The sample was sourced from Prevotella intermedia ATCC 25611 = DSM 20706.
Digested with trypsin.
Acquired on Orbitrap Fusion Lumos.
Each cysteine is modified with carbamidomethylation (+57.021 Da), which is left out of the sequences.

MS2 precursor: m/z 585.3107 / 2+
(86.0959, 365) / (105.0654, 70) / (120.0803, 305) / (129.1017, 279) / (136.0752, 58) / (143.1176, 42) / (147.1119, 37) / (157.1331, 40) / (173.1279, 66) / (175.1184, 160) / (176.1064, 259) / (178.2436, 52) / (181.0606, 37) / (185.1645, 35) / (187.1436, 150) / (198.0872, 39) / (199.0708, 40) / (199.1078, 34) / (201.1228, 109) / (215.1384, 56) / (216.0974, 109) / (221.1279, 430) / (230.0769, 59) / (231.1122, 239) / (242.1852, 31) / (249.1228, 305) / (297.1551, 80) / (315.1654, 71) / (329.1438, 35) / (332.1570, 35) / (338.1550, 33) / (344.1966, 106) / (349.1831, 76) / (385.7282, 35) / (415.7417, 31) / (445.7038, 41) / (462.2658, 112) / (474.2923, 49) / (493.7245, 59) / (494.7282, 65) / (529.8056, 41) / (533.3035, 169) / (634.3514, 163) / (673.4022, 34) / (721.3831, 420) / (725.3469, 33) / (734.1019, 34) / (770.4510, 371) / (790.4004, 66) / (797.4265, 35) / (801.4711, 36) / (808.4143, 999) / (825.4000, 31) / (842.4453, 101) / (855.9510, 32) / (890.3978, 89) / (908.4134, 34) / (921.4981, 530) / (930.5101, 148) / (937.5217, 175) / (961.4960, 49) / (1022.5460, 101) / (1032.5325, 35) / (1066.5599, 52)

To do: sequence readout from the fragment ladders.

For precursor m/z 585.3107 and charge 2+: neutral mass 1168.607 Da.

y series, read from the C-terminus, starting from water plus a proton (19.018):
y1 175.1184: +156.1006 = R
y3 349.1831: +174.0647 = a gap consistent with S + S
y4 462.2658: +113.0827 = L/I
y5 533.3035: +71.0377 = A
y6 634.3514: +101.0479 = T
y7 721.3831: +87.0317 = S
y8 808.4143: +87.0312 = S
y9 921.4981: +113.0838 = L/I
y10 1022.5460: +101.0479 = T
From: last y ion; to: whole peptide (MH+); difference: 147.07 = F

Together the steps give FTLSSTAL{174.0647}R, with each open stretch written as its mass. Read L as L or I.

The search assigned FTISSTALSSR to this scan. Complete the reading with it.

- SS: calculated 174.064, observed 174.0647
The whole peptide comes to 1168.609 Da, against 1168.607 measured.

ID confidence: 0.99
Fragment ions: 86.0959 is immonium L/I; 120.0803 is immonium F; 173.1279 is internal IS-CO; 175.1184 is y_1; 187.1436 is internal TI-CO; 201.1228 is internal IS; 215.1384 is internal TI; 221.1279 is a_2; 231.1122 is b_2-H2O; 249.1228 is b_2; 332.1570 is y_3-NH3; 344.1966 is b_3-H2O; 349.1831 is y_3; 462.2658 is y_4; 533.3035 is y_5; 634.3514 is y_6; 721.3831 is y_7; 790.4004 is y_8-H2O; 808.4143 is y_8; 921.4981 is y_9; 1022.5460 is y_10